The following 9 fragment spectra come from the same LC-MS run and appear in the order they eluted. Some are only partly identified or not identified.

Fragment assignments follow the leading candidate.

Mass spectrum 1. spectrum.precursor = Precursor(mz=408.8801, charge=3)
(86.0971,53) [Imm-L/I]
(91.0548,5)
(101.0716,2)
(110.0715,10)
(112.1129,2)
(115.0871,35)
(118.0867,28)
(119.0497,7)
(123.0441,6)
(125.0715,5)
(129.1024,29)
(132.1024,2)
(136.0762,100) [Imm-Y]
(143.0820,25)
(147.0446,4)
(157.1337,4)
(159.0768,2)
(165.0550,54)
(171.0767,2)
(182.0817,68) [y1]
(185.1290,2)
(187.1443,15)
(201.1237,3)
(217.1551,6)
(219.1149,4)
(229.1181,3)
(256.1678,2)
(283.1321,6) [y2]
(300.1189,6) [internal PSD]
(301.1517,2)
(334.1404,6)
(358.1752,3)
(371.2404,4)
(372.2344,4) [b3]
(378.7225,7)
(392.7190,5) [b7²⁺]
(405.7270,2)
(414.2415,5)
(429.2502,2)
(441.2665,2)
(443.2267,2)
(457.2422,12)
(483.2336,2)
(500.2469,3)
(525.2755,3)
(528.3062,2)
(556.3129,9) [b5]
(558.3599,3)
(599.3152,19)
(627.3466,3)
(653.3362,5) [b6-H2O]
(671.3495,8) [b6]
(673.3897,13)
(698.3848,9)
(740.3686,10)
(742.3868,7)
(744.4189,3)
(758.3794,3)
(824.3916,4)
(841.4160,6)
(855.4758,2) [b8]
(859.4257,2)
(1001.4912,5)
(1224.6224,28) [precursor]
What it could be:
1. RSKPSDLASTY, 98%

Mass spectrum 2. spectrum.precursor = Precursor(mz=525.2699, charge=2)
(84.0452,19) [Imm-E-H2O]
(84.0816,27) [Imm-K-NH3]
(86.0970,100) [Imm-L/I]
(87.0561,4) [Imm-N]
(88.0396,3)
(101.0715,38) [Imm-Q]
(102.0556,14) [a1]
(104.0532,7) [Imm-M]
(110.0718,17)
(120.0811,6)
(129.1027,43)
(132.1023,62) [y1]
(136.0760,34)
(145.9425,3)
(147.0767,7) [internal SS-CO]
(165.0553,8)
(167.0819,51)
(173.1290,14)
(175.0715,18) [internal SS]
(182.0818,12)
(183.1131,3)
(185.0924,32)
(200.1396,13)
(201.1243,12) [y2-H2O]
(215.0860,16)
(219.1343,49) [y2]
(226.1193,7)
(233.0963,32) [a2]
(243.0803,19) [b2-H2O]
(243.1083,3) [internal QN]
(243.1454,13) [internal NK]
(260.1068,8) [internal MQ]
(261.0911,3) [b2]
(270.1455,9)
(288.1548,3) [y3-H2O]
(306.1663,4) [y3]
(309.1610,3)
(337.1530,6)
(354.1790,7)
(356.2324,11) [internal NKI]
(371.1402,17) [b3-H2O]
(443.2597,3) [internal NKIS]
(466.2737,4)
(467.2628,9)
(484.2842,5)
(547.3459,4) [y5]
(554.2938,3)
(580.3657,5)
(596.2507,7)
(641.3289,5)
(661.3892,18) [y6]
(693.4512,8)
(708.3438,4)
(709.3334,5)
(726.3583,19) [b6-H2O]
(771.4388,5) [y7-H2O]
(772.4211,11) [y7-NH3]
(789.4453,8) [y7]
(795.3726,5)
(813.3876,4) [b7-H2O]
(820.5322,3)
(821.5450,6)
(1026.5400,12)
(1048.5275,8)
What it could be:
1. EMQNKISSL, 98%

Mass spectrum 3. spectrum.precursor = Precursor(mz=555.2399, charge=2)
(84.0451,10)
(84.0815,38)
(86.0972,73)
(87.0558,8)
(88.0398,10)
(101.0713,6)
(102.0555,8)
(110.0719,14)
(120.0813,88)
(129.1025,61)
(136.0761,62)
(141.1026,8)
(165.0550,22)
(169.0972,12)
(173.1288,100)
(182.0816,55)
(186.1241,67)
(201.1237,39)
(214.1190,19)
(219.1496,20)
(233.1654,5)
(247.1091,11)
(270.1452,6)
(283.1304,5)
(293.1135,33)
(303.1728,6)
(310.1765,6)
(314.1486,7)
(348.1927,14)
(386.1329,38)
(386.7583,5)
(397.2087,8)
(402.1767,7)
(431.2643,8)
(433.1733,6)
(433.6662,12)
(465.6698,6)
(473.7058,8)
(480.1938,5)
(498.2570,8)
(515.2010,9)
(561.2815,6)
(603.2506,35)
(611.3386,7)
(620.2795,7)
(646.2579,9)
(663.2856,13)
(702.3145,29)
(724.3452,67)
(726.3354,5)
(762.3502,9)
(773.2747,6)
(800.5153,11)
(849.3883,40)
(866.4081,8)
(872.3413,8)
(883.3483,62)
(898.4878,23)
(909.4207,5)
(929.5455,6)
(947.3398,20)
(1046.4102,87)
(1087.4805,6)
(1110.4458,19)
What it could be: not identified

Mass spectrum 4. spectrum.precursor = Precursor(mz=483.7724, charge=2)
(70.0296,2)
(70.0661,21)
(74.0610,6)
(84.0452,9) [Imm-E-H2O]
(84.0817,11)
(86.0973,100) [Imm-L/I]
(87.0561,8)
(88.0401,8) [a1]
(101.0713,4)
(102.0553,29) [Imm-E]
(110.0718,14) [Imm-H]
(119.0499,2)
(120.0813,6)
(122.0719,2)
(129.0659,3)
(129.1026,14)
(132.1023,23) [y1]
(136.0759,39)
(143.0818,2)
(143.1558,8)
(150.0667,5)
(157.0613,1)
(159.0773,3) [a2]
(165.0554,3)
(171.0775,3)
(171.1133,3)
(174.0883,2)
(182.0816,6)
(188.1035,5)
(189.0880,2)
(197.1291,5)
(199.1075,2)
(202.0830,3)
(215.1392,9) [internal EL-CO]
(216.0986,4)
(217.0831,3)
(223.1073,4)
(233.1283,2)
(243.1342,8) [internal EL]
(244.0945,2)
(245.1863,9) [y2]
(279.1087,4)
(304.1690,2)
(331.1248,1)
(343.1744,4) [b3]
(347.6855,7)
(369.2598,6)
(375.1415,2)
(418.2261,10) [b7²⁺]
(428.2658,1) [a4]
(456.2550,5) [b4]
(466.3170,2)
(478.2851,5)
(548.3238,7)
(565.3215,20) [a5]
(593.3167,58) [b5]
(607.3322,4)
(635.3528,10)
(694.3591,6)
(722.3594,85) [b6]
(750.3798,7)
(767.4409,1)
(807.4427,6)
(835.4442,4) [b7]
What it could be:
1. DARLHELL, 85%

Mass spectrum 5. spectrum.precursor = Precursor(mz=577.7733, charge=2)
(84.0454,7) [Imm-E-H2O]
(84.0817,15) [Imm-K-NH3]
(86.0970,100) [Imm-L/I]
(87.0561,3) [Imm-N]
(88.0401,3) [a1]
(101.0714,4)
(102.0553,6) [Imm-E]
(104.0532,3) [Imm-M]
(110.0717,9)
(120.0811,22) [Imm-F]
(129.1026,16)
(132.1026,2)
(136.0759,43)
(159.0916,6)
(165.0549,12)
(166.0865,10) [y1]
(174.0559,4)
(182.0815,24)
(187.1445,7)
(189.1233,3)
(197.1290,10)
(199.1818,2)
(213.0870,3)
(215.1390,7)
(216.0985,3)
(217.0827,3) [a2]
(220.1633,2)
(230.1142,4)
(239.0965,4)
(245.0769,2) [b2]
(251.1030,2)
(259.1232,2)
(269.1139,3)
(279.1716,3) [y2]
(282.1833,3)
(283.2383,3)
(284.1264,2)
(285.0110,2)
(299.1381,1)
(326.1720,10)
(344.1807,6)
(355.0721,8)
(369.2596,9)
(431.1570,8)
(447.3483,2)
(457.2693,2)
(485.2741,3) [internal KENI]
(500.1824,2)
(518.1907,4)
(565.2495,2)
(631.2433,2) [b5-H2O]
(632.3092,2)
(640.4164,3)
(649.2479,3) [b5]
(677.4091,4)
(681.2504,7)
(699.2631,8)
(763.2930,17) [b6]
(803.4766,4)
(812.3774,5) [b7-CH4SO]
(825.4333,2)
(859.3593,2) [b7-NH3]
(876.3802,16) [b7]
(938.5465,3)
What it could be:
1. DEM(ox)KENIIF, 65%

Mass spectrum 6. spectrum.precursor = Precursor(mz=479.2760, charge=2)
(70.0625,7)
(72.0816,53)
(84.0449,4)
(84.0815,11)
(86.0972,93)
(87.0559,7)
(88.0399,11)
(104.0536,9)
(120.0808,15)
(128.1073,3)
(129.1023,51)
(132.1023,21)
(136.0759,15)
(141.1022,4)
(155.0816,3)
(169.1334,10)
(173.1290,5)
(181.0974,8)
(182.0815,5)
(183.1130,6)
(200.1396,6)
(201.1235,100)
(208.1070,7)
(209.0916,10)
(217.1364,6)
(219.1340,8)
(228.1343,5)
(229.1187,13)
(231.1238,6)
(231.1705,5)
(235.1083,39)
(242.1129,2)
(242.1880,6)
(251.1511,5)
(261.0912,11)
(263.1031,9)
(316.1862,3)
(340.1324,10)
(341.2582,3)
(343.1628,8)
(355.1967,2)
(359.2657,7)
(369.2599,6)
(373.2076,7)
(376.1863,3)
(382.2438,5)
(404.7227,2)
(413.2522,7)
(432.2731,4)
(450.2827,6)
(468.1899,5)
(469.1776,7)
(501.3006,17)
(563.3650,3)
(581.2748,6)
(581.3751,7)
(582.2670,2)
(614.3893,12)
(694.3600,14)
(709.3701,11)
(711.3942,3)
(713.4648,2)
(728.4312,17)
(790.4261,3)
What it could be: not identified

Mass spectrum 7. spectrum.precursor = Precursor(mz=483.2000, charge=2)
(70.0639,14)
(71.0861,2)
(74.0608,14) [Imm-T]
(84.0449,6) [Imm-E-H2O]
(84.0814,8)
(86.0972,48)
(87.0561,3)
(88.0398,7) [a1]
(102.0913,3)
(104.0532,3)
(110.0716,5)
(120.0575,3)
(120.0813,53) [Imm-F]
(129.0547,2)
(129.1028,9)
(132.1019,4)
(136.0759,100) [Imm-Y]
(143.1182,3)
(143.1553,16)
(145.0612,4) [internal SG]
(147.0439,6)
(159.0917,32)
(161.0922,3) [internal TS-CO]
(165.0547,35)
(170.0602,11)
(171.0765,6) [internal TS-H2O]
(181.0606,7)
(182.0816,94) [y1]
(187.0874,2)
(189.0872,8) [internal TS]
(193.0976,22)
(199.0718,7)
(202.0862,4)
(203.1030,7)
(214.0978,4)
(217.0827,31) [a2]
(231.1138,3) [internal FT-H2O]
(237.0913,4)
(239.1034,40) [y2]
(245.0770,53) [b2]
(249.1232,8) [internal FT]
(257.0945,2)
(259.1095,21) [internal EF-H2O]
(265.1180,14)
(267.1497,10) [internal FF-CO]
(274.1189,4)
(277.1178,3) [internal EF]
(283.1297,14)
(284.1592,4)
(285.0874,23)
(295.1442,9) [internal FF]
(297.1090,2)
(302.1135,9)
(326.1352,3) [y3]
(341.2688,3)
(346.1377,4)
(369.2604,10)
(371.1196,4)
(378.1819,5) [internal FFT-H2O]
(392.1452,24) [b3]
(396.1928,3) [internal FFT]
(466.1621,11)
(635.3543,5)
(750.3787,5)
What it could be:
1. DEFFTSGY, 70%

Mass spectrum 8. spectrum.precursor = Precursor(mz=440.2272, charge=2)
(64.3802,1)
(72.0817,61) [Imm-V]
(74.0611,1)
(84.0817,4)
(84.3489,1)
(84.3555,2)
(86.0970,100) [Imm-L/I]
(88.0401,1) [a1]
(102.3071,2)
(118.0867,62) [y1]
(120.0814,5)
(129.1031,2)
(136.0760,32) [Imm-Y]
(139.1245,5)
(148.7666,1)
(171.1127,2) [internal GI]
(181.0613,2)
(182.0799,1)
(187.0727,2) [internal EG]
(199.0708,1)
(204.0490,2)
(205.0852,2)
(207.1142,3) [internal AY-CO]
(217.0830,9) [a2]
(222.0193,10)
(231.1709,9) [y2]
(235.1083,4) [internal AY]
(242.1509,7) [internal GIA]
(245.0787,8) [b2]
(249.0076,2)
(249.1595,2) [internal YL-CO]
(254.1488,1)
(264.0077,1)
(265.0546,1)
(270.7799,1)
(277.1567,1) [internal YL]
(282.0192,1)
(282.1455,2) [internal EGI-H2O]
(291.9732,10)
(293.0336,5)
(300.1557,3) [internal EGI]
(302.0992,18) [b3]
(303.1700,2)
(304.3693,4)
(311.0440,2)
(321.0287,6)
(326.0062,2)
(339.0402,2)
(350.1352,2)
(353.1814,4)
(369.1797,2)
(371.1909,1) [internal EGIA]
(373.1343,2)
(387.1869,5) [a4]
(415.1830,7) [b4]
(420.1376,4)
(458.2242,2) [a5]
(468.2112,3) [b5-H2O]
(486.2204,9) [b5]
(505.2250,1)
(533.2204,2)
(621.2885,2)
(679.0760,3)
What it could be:
1. DEGIAYLV, 90%

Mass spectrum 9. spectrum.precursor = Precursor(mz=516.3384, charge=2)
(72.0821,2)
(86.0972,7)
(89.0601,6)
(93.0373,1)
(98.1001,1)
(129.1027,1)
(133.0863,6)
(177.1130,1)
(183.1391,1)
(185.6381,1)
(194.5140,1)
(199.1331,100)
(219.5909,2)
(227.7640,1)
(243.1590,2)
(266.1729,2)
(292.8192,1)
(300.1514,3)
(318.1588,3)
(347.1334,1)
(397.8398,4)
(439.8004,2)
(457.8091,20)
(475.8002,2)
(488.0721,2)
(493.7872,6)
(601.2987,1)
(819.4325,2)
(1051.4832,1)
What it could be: unidentified

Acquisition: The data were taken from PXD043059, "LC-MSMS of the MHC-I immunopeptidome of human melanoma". The analysed material came from Homo sapiens. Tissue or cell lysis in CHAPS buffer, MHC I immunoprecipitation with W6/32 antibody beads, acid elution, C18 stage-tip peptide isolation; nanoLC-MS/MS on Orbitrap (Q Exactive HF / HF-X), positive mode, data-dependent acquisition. Sample conditions: extract: MHC class I immunoprecipitated peptides. Protease digestion: not performed.